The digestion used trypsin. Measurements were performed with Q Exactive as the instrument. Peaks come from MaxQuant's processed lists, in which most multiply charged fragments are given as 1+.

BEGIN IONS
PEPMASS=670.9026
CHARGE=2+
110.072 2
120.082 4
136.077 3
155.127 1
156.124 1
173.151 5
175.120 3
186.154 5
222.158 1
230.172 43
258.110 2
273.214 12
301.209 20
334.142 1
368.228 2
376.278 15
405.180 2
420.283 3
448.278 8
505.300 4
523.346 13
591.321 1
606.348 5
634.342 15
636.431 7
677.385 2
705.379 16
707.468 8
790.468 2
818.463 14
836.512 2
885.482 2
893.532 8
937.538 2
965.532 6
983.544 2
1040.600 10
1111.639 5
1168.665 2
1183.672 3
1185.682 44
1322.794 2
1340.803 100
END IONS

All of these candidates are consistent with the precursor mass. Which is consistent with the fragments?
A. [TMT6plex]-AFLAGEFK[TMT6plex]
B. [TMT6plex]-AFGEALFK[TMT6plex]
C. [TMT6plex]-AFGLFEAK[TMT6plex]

Option B.

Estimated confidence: near certain, 99%
Fragment matches: [(120.082, "imm(F)"), (230.172, "whole tag"), (258.110, "GEA internal"), (273.214, "a1"), (301.209, "b1"), (334.142, "FGE internal"), (376.278, "y1"), (405.180, "FGEA internal"), (420.283, "a2"), (448.278, "b2"), (505.300, "b3"), (523.346, "y2"), (606.348, "a4"), (634.342, "b4"), (636.431, "y3"), (677.385, "a5"), (705.379, "b5"), (707.468, "y4"), (790.468, "a6"), (818.463, "b6"), (836.512, "y5"), (893.532, "y6"), (937.538, "a7"), (965.532, "b7"), (1040.600, "y7"), (1340.803, "p")]